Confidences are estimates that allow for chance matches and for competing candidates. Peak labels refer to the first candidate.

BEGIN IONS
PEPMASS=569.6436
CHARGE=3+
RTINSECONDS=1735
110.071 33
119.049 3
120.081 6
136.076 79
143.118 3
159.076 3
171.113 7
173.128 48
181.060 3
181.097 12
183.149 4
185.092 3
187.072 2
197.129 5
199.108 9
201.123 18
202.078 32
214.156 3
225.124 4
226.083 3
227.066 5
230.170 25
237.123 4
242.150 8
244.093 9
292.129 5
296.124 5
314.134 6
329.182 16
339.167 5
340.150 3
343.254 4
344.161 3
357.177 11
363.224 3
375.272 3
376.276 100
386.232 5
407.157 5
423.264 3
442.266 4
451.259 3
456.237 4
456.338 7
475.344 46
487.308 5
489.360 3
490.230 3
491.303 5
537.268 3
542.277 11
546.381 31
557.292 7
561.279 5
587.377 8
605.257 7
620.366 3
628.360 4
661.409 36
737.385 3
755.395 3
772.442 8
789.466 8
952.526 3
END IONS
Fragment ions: y1 376.276; imm Y 136.076; a2 173.128; y2 475.344; y4 661.409; y3 546.381; tag ion 230.170; b2 201.123; b3 329.182; int PT-18 181.097; int QLD 357.177; int PT 199.108; int QD 244.093; y5 789.466; y5-17 772.442; int LQ 242.150; int PTYQD 605.257; int AV 171.113; b5 557.292; int DPT 314.134; int DPT-18 296.124; int YQ 292.129; y5-18^2+ 386.232; int YQD 407.157; b4 442.266; int LQ-28 214.156; b7 755.395; int DA-28 159.076; int PTYQ 490.230; y6 952.526; b7-18 737.385; int AV-28 143.118; int DA 187.072
Call: SLQLDPTYQDAVK(+229.16) - almost certain
Formula: C73[13C]4H124N17[15N]O25; Cleavages seen: 10 of 12; Neutral mass: 1705.909 Da; Residues the ladder does not order: S1-L2, P6-T7

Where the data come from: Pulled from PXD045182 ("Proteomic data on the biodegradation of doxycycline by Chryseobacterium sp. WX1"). The sample is from Chryseobacterium sp. P567. Sample details: strain: WX1; material: cells; time: 24 h; medium: doxycycline degradation medium. Digestion of the proteins employed trypsin. How were the spectra acquired? On Orbitrap Exploris 480, using HCD.